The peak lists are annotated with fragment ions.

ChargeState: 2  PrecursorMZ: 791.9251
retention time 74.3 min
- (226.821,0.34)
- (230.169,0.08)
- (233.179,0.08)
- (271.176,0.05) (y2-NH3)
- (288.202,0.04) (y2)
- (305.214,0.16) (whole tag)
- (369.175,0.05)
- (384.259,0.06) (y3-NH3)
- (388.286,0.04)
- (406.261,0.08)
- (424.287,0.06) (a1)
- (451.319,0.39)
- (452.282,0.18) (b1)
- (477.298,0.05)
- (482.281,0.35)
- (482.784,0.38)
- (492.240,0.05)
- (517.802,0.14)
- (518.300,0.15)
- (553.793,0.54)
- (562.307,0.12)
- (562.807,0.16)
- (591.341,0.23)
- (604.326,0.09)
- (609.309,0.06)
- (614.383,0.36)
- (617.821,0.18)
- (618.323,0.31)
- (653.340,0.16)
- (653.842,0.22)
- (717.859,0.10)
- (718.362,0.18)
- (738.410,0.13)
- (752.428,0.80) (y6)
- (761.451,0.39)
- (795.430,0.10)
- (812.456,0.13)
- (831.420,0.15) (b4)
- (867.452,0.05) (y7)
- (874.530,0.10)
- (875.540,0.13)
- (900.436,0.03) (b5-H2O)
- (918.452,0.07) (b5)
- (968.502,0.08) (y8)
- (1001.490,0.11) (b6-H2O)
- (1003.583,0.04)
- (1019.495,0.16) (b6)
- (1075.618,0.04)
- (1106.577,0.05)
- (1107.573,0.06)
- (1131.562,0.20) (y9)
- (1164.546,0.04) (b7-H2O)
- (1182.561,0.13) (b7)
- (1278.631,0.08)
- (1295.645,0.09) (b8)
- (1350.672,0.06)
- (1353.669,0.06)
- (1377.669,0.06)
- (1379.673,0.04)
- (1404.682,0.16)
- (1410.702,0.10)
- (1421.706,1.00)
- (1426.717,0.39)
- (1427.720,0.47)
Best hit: (+304.21)-FYTDSTYLIR, 0.99
Mods: a TMTpro tag on the N-terminus
Elemental formula: C68[13C]7H112N14[15N]2O21
Calculated mass: 1581.8363 Da
Precursor mass error: -0.4 ppm
Matched intensity: 22%
Bond coverage: 8 of 9
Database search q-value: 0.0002
Measured neutral mass: 1581.836 Da
Order not fixed by the main ion series: I9-R10

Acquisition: The analysed material came from Bdellovibrio bacteriovorus HD100. The sample: strain: HD100 and K-12 MG1655; material: cell pellet; genotype: wild type; medium: Ca/HEPES buffer. The peptides result from digestion with trypsin. Instrument = Orbitrap Fusion Lumos.